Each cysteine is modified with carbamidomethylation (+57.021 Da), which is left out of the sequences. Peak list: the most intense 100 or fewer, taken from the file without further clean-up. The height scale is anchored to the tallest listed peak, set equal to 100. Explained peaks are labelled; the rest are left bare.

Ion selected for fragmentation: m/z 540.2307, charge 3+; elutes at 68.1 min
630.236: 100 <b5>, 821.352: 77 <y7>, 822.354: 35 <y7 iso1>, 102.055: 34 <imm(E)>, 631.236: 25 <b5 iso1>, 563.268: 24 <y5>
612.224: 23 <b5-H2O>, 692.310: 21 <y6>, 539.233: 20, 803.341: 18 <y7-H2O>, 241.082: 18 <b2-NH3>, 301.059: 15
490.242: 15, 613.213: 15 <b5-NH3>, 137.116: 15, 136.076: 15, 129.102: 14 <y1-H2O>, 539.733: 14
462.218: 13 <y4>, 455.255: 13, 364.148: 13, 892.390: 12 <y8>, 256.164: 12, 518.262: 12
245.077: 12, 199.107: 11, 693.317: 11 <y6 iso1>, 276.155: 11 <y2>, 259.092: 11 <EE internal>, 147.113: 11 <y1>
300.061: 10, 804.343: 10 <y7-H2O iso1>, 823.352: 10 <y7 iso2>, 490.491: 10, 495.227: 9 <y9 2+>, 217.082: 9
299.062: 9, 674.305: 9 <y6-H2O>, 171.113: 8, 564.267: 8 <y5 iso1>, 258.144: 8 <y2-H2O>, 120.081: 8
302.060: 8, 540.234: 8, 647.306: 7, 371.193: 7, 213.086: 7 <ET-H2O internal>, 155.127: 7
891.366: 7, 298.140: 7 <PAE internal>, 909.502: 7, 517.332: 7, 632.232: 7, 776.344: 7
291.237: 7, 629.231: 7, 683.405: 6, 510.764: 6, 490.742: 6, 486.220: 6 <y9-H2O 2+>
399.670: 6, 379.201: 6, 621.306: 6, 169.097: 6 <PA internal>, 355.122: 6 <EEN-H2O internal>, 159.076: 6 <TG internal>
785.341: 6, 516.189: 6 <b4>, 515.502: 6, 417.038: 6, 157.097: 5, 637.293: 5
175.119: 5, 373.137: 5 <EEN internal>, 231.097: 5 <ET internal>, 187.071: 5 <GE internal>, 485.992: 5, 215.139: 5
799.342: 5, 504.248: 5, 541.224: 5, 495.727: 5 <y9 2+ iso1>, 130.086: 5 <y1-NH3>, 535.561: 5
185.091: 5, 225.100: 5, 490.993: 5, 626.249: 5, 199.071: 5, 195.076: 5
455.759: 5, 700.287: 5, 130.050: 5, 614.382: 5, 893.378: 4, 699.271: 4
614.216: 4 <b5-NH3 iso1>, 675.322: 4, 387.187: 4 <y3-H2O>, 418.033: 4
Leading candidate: QEEENPAEETGEEK
How sure: very high, 99%
Matched intensity: 56% | Backbone bonds with an ion: 9 of 13 | Neutral mass: 1617.670 Da | Order not fixed by the main ion series: Q1-E4, G11-E12

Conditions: The sample comes from Homo sapiens. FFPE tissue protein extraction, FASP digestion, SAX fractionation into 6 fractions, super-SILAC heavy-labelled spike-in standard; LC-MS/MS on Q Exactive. Recorded for this sample: material: prostate tissue, FFPE radical prostatectomy; extract: whole cell protein extract, FASP digest; method: super-SILAC spike-in, SAX fractionation, Q Exactive. The enzyme used for digestion was trypsin. Fragmentation: HCD.